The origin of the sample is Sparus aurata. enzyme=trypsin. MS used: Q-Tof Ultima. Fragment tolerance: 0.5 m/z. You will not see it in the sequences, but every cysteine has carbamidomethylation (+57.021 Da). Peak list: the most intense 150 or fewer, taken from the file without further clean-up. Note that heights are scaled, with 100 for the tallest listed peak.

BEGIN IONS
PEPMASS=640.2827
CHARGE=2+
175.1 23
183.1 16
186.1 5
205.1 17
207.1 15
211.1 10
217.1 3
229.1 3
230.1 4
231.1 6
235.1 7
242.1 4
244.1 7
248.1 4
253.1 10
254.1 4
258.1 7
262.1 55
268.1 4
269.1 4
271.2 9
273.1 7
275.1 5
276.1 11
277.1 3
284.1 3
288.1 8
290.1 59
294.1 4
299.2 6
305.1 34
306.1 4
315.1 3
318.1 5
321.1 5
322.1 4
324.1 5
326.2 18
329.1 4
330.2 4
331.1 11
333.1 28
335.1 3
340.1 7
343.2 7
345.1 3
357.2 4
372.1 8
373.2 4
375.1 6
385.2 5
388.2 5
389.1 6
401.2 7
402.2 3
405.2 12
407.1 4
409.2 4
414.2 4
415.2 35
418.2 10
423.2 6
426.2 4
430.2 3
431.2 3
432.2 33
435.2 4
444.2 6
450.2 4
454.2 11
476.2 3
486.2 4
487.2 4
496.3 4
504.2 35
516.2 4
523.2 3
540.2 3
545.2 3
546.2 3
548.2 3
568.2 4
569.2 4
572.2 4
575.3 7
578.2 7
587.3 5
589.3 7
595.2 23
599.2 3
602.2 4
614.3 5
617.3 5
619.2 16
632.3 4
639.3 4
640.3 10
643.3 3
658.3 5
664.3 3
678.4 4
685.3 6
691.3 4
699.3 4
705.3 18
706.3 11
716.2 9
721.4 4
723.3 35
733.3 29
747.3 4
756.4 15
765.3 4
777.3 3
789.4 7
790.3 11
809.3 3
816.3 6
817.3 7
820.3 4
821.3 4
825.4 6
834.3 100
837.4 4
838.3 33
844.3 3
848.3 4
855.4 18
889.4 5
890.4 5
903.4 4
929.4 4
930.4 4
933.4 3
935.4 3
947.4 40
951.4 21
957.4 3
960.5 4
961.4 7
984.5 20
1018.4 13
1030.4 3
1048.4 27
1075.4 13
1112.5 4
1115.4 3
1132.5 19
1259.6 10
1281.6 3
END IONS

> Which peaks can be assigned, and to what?
y1 = 175.1; b2 = 205.1; b3-H2O = 244.1; b3 = 262.1; y2-NH3 = 273.1; y2 = 290.1; a4 = 305.1; b4-H2O = 315.1; b4 = 333.1; y3-NH3 = 388.2; y3 = 405.2; a5 = 418.2; y4-H2O = 486.2; y4-NH3 = 487.2; y4 = 504.2; y5-NH3 = 602.2; y5 = 619.2; b7-H2O = 643.3; y6-NH3 = 716.2; y6 = 733.3; y7-H2O = 816.3; y7-NH3 = 817.3; y7 = 834.3; y8-H2O = 929.4; y8-NH3 = 930.4; y8 = 947.4; y9 = 1018.4; y10 = 1075.4; y11-NH3 = 1115.4; y11 = 1132.5

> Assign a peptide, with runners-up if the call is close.
1. FGGAITNDVDDR [confident, 99%]

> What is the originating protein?
Soluble scavenger receptor cysteine-rich domain-containing protein SSC5D (LOC115573554, A0A671VY82), residues 1202 to 1213.

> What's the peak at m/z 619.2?
The peak at m/z 619.2 belongs to y5, i.e. the last 5 residues (DVDDR), charge 1+.

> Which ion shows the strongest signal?
That's y7 at m/z 834.3, in other words the last 7 residues (TNDVDDR), charge 1+.

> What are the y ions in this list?
y1, y2, y3, y4, y5, y6, y7, y8, y9, y10 and y11.